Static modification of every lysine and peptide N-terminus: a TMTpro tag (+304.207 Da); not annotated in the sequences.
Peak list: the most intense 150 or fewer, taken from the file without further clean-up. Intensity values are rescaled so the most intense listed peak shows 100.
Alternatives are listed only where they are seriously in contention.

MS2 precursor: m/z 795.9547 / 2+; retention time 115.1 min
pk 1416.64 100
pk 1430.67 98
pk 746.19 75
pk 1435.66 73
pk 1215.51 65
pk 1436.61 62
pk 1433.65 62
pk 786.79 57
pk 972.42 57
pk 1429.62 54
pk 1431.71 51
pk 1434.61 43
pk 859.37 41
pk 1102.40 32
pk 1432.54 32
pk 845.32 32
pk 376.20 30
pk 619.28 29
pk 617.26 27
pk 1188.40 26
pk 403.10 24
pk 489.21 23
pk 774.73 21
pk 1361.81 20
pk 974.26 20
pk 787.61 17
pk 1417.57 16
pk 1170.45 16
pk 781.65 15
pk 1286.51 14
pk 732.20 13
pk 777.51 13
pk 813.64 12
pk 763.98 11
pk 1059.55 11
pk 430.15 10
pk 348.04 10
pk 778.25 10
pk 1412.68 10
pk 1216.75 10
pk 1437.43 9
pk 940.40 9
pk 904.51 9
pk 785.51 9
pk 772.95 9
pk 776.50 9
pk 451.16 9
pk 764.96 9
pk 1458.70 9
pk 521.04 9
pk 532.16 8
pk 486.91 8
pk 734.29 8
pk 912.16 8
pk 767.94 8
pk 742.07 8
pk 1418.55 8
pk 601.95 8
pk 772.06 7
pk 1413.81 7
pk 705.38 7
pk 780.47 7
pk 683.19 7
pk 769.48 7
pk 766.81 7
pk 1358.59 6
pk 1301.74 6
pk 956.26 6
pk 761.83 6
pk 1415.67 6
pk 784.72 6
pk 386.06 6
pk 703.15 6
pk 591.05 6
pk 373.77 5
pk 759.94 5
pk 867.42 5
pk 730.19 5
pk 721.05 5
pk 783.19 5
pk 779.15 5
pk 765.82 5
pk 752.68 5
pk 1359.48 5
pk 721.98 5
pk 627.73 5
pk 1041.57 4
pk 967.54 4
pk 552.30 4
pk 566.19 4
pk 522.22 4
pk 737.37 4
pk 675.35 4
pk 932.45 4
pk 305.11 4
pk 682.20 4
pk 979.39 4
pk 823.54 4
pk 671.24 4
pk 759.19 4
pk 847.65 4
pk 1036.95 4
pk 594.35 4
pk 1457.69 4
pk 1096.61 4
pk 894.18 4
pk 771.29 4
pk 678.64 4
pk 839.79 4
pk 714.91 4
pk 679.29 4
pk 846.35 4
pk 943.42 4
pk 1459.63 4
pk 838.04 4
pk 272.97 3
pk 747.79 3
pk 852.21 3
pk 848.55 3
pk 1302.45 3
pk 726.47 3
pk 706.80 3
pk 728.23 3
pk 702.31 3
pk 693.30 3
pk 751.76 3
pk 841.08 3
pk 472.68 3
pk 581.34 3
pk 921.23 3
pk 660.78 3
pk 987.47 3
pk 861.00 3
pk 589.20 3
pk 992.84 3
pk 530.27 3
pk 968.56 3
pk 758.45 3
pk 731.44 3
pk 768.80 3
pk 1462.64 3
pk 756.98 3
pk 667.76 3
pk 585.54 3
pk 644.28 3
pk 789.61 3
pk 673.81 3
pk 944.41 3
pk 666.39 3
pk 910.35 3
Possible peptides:
#1 ALQELISELDR (prob. 99%)
Elemental formula: C63[13C]7H120N16[15N]2O23
Mass error: -0.0 ppm
Matched intensity: 39%
Bonds covered: 10 of 10
Protein match: E3 ubiquitin-protein ligase TRIM21 (TRIM21, P19474)
Position in protein: 224-234
Species: Homo sapiens
Neutral mass: 1589.895 Da
Peptide ends: one end was not made by the enzyme
Stretches of unproven order: none
Peak labels: y3 (403.10) | y4 (532.16) | y5 (619.28) | y6 (732.20) | y7 (845.32) | y8 (974.26) | y9 (1102.40) | y10 (1215.51) | b1 (376.20) | b2 (489.21) | b3 (617.26) | b4 (746.19) | b5 (859.37) | b6 (972.42) | b7 (1059.55) | b8 (1188.40) | b9 (1301.74) | b10 (1416.64) | y2-NH3 (272.97) | y3-NH3 (386.06) | b4-H2O (728.23) | b7-H2O (1041.57) | b8-H2O (1170.45) | a1 (348.04) | a3 (589.20) | prec-H2O^2 (786.79) | y7+i (846.35) | b10+i (1417.57)

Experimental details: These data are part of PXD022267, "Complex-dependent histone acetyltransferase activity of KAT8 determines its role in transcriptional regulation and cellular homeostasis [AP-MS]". The material is from Homo sapiens. The study examines how the acetyltransferase KAT8 acts within the NSL and MSL complexes in human cells. For this interactome part, FLAG-tagged NSL complex members (KANSL2, KANSL3, KAT8) were immunoprecipitated from THP-1 cells and compared with parental THP-1 cells, four replicates each, multiplexed with TMTpro. Sample details: strain: THP-1; material: cells, anti-FLAG immunoprecipitate; treatment: anti-FLAG pull-down; mixed bait: parental, FLAG-KANSL2, FLAG-KANSL3, FLAG-KAT8. Proteolysis: trypsin. Precursors were fragmented using CID; instrument: Orbitrap Fusion Lumos. Fragment masses are of low resolution, good to about 0.5 m/z.